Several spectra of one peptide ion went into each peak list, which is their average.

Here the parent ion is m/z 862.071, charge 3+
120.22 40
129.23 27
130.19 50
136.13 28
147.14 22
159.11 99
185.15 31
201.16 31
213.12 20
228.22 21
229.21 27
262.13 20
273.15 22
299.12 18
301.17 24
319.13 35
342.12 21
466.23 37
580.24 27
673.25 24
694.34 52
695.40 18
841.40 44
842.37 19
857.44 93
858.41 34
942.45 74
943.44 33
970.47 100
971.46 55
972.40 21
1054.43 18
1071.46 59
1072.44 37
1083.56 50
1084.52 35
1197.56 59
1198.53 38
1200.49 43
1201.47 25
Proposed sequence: IAISHGYDIINWEETFN[Deamidated]NFGDK
Certainty: 65%
Lower-ranked matches: IAISHGYDIIN[Deamidated]WEETFNNFGDK (prob. 20%); IAISHGYDIINWEETFNN[Deamidated]FGDK (prob. 10%)
Same sequence; the site is what is uncertain.
Peak identities (first sequence):
y(1) +K: 147.14
y(2) +D: 262.13
y(3) +G: 319.13
y(4) +F: 466.23
y(5) +N: 580.24
y(7) +FN[Deamidated]: 842.37
y(8) +T: 943.44
y(9) +E: 1072.44
y(10) +E: 1201.47
y(11)++ +W: 694.34
y(20)++: 1200.49
b(2) +IA: 185.15
b(8): 857.44
b(9) +I: 970.47
b(10) +I: 1083.56
b(11) +N: 1197.56
y(3)-H2O: 301.17
y(9)-H2O: 1054.43
immonium F: 120.22
immonium Y: 136.13
immonium W: 159.11
b(8) 13C: 858.41
b(9) 13C: 971.46
b(10) 13C: 1084.52
b(11) 13C: 1198.53

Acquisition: The biological source of the sample is Zea mays. Frag. method: HCD. The fragment scans are low resolution (about ±0.5 m/z).